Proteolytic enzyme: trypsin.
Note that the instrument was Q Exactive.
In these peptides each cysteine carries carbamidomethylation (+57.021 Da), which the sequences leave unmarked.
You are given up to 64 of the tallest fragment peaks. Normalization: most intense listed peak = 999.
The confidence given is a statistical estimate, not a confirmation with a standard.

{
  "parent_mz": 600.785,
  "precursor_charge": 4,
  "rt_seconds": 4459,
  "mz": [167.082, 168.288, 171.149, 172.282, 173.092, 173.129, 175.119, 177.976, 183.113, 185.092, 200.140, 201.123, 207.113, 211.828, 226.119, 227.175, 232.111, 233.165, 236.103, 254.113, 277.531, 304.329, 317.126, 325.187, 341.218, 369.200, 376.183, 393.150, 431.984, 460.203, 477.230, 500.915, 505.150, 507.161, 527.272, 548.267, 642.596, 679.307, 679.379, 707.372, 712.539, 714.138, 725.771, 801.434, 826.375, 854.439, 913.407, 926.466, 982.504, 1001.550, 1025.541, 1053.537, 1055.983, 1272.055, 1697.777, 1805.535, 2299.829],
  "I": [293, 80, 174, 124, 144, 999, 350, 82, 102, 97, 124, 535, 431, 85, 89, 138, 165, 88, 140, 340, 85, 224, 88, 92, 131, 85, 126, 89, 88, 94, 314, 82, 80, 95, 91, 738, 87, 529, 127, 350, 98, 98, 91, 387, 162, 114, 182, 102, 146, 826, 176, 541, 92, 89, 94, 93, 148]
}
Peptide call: RHWGGIFQAPSSYSFMATNDK
Confidence: very high, 99%
PTMs: none | Elemental formula: C108H154N30O31S | Monoisotopic mass: 2399.1117 Da | Share of listed intensity explained: 33% | Bond coverage: 10 of 20 | Residues whose order the peaks leave open: R1-I6, P10-Y13, N19-K21
Interpreted peaks:
m/z 232.111: b(3)-NH3++
m/z 376.183: y(3)
m/z 460.203: y(4)-NH3
m/z 477.230: y(4)
m/z 527.272: b(9)++
m/z 548.267: y(5)
m/z 679.307: y(6)
m/z 679.379: a(6)
m/z 707.372: b(6)
m/z 826.375: y(7)
m/z 854.439: b(7)
m/z 913.407: y(8)
m/z 982.504: b(8)
m/z 1025.541: a(9)
m/z 1053.537: b(9)